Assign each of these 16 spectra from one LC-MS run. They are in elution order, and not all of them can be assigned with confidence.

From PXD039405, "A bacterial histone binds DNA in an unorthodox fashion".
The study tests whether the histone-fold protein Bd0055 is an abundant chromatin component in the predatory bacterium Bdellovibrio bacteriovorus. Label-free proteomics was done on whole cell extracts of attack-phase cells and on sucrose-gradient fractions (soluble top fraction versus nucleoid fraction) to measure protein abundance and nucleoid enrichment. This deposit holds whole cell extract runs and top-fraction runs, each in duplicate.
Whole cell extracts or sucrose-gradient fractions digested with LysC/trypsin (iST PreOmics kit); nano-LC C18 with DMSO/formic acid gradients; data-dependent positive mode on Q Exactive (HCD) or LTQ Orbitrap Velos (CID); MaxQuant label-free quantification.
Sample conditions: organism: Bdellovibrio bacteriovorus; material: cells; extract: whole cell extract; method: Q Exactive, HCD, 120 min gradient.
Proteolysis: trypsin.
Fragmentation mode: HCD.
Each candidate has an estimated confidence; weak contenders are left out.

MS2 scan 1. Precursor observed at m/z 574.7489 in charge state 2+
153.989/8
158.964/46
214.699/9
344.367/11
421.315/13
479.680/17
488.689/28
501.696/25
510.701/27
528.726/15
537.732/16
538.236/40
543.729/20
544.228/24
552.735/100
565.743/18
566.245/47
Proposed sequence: none found

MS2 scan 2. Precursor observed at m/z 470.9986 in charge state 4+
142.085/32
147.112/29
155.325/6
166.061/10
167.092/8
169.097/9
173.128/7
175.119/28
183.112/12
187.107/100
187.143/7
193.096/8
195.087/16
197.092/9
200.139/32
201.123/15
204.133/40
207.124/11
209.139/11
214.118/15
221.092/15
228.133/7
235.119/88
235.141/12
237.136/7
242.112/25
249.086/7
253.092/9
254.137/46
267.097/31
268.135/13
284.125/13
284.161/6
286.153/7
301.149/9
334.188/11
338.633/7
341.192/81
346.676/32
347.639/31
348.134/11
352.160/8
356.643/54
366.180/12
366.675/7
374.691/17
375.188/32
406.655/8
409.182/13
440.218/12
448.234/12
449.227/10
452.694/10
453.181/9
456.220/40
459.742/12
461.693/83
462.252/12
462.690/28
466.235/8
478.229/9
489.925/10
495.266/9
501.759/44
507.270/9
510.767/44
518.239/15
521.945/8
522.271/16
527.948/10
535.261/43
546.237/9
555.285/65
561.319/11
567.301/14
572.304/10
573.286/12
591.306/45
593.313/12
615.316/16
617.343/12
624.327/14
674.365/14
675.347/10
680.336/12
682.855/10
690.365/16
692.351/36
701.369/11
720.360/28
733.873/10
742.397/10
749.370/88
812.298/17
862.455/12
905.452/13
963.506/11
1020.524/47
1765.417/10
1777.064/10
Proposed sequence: no peptide assigned

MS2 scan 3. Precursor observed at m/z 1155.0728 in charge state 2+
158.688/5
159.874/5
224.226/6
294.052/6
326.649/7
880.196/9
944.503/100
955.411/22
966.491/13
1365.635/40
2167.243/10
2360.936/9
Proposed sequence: no peptide assigned

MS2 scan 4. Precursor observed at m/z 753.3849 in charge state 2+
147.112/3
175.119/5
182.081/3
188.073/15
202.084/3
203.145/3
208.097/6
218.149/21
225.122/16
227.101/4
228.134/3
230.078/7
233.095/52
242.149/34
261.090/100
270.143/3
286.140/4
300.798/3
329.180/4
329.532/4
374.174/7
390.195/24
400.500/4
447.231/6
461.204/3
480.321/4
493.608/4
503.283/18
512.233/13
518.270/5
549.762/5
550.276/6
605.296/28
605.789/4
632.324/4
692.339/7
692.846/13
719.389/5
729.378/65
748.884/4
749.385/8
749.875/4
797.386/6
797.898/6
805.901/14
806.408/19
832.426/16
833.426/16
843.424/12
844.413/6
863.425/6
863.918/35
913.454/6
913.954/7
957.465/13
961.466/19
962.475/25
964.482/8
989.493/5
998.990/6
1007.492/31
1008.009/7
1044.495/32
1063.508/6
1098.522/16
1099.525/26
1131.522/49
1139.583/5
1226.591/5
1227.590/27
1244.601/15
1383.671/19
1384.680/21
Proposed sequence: unknown
Part of the spectrum fits: MEISSNNPELGDAK/2 at m/z 752.85, with 147.112: y1; 218.149: y2; 261.090: b2; 374.174: b3; 390.195: y4; 461.204: b4; 503.283: y5; 632.324: y6; 729.378: y7; 843.424: y8; 957.465: y9; 1044.495: y10; 1131.522: y11

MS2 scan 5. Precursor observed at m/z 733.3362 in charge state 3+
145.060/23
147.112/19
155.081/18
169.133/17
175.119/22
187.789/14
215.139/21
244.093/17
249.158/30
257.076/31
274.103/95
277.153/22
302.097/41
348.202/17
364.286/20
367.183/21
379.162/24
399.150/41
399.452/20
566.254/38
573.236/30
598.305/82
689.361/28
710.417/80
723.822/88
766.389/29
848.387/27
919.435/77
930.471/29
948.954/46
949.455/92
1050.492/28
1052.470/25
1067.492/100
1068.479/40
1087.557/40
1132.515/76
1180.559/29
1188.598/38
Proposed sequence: no reliable match

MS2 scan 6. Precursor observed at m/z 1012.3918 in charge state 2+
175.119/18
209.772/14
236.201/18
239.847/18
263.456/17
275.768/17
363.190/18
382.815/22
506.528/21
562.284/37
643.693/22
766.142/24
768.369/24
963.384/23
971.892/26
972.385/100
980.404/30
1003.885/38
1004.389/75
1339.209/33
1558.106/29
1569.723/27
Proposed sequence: not identified

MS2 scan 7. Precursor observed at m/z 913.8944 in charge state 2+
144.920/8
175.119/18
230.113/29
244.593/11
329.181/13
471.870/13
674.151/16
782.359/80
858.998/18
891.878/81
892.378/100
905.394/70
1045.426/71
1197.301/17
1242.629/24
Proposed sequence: unidentified

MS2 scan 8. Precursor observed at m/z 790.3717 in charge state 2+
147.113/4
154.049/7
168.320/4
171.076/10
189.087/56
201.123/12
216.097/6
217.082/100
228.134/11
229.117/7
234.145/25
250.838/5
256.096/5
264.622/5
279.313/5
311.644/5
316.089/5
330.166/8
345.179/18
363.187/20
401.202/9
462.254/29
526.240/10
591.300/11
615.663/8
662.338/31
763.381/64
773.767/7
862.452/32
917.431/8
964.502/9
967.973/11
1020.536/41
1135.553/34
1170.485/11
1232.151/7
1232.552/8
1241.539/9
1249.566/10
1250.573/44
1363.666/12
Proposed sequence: no confident match

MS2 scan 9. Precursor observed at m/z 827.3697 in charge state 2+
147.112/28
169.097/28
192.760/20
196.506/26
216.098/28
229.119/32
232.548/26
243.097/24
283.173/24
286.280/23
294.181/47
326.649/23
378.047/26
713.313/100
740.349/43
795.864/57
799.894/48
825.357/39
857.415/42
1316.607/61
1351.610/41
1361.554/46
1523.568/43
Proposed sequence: no confident match

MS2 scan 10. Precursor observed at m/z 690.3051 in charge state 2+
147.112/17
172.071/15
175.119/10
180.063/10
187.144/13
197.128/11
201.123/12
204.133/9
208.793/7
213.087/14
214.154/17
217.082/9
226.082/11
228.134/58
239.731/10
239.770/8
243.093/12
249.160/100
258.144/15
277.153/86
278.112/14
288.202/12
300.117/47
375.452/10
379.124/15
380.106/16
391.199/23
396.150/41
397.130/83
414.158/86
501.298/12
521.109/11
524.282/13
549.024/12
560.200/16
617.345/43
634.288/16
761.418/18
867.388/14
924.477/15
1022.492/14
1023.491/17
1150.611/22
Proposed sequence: no reliable match

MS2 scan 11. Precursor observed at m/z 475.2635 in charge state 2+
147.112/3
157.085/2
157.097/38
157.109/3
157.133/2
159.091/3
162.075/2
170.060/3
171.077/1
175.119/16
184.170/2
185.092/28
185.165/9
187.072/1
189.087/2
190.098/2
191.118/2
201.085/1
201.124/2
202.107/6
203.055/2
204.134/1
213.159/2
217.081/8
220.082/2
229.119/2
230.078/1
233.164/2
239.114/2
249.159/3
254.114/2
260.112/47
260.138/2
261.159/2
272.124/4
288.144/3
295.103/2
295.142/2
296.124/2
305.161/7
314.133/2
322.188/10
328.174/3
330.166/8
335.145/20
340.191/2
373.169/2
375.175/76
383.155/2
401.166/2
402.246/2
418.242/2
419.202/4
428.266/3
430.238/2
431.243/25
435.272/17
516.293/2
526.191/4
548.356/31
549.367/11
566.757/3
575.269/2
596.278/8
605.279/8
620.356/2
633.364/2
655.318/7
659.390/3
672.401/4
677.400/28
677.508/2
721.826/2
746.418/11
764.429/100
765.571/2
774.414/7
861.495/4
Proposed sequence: no confident match

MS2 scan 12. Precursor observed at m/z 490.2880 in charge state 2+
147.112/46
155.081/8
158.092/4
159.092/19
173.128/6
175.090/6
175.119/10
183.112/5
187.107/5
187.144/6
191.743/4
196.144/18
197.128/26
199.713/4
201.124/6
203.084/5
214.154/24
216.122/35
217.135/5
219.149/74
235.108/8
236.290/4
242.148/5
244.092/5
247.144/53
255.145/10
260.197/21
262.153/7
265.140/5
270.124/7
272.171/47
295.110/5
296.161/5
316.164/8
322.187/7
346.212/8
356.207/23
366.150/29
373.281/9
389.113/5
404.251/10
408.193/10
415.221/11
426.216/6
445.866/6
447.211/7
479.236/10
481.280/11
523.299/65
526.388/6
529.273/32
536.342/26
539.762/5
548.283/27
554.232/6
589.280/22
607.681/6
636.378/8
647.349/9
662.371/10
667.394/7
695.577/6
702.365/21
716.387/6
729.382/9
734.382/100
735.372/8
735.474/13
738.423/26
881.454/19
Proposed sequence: QIAMYLIK
Confidence in the match: probable
Ion assignments: 147.112: y1; 260.197: y2; 373.281: y3; 536.342: y4; 667.394: y5; 738.423: y6; 242.148: b2; 296.161: b3-NH3; 426.216: b4-H2O; 589.280: b5-H2O; 702.365: b6-H2O; 214.154: a2; 481.280: precursor-H2O(2+); 366.150: internal-AMY; 408.193: internal-MYL; 479.236: internal-IAMY
Probably co-isolated: VFSVFEPR/2 at m/z 490.76, with 175.119: y1; 247.144: b2; 272.171: y2; 548.283: y4; 647.349: y5; 734.382: y6; 881.454: y7

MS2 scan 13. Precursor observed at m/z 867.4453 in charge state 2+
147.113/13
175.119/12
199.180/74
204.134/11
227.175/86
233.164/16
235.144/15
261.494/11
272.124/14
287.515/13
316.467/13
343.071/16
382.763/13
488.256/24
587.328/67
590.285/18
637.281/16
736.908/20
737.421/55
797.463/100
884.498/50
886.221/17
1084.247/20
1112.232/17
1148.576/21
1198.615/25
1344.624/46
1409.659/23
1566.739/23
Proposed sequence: ILVFDDM(+15.99)SPIVNAQR
Confidence in the match: probable
Ion assignments: 175.119: y1; 488.256: y4; 587.328: y5; 797.463: y7; 884.498: y8; 227.175: b2; 199.180: a2

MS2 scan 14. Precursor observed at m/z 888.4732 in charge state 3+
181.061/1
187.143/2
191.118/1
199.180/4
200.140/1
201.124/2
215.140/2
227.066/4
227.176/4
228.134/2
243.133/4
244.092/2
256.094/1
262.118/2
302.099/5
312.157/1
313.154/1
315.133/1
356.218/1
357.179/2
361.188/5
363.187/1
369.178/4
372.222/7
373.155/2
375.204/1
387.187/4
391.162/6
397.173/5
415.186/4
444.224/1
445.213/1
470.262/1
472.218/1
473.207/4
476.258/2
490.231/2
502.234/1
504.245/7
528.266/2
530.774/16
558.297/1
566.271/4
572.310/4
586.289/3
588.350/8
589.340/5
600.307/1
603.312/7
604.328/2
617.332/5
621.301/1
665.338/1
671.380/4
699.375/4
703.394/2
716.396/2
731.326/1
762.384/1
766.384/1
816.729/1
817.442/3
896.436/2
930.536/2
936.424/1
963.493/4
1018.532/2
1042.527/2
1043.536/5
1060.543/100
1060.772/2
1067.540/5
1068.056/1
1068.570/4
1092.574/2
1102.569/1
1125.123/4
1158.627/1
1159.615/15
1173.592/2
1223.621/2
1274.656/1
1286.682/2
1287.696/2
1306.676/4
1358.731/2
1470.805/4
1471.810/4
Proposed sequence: none found

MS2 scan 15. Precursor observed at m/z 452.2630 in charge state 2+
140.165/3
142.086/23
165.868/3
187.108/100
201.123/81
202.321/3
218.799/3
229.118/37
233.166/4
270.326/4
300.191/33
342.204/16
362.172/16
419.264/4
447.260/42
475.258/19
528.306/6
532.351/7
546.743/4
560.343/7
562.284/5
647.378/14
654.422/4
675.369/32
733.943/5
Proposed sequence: no confident match

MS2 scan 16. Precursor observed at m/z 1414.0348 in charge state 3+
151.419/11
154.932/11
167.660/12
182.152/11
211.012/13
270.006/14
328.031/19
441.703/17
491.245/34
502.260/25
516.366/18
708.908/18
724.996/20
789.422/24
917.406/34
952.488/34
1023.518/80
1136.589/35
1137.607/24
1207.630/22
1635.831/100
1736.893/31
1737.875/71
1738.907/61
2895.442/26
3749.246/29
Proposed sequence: no peptide assigned